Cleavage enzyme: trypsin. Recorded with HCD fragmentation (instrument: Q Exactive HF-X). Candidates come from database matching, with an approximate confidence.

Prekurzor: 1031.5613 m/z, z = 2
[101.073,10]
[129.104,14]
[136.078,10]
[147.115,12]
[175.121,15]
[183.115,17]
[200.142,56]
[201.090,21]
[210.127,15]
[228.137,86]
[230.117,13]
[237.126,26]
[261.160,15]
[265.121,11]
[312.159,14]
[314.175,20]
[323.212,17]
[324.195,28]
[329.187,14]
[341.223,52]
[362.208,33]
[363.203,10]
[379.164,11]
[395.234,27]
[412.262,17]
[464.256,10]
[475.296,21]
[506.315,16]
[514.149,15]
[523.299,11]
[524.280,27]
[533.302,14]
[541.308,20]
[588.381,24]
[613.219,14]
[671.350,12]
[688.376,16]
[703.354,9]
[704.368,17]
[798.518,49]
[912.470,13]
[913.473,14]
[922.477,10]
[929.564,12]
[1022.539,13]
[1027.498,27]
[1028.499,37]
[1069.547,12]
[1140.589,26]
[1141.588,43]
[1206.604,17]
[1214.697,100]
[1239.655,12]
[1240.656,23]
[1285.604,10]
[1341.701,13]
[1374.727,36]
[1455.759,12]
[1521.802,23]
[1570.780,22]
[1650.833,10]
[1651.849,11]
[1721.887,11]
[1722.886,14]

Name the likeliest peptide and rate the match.
QVIAEFC(+57.02)PSTMPILLTNK - 90%

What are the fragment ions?
y11 at 1214.697 | b2 at 228.137 | a2 at 200.142 | b3 at 341.223 | y7 at 798.518 | y12 at 1374.727 | y3 at 362.208 | b3-NH3 at 324.195 | b5-NH3 at 524.280 | b4-NH3 at 395.234 | y5 at 588.381 | y13 at 1521.802 | b14-NH3 at 1570.780 | y4 at 475.296 | AE internal at 201.090 | b5 at 541.308 | IAE internal at 314.175 | b4 at 412.262 | b3-H2O at 323.212 | b6 at 688.376 | y2 at 261.160 | b2-H2O at 210.127 | y15 M+1 at 1722.886 | y1-H2O at 129.104 | LTN internal at 329.187 | y1 at 147.115 | y8 at 929.564 | b6-NH3 at 671.350 | y14 M+1 at 1651.849 | y15 at 1721.887 | b5-H2O at 523.299 | a1 at 101.073 | y14 at 1650.833
Probably mixed in: TYGGIDNTVIDQYDAFLR/2 at m/z 1031.01, with y1 at 175.121 | b2 at 265.121 | b4 at 379.164 | y4 at 506.315 | y7 at 912.470 | y8 at 1027.498 | y9 at 1140.589 | y10 at 1239.655